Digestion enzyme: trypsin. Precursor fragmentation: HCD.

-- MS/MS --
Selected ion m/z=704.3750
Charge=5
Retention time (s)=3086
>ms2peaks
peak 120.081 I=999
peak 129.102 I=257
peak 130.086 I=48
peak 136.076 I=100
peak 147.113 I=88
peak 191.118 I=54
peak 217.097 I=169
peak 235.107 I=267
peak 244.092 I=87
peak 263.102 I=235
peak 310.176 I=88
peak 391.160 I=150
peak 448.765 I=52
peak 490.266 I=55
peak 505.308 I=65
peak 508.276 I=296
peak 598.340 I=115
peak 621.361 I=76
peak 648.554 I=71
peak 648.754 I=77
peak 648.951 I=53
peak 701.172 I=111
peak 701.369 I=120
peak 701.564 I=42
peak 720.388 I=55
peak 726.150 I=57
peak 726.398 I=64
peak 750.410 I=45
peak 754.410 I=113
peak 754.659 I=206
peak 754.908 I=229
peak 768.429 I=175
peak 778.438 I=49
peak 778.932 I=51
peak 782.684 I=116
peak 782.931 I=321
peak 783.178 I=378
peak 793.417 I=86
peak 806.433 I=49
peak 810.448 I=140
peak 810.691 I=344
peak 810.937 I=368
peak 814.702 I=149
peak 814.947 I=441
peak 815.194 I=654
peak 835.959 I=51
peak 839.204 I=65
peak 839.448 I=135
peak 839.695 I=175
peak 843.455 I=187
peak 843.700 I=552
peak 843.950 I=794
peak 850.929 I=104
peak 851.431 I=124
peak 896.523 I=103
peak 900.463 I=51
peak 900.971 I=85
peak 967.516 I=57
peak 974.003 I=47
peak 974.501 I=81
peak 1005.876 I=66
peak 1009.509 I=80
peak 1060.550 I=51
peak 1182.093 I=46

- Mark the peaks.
    147.113 y1 +K
  310.176 y2 +Y
  508.276 y4 +PT
  621.361 y5 +I
  768.429 y6 +F
  896.523 y7 +K
  448.765 y7^2
  505.308 y8^2 +I
  598.340 y10^2 +GE
  793.417 y13^2 +FNE
  850.929 y14^2 +D
  900.463 y15^2 +V
  974.003 y16^2 +F
  1009.509 y17^2 +A
  263.102 b2 +FD
  391.160 b3 +Q
  129.102 y1-H2O
  130.086 y1-NH3
  490.266 y4-H2O
  750.410 y6-H2O
  1182.093 b20-NH3^2
  235.107 a2
  120.081 imm F
  136.076 imm Y
  851.431 y14^2 M+1
  900.971 y15^2 M+1
  974.501 y16^2 M+1

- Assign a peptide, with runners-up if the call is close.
  FDQLNIQRTQKKAFVDFNEGEIKFIPTYK
Assignment confidence: very strong, 99%
Other candidates: none

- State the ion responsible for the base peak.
  At m/z 120.081: imm F, corresponding to the immonium ion of phenylalanine.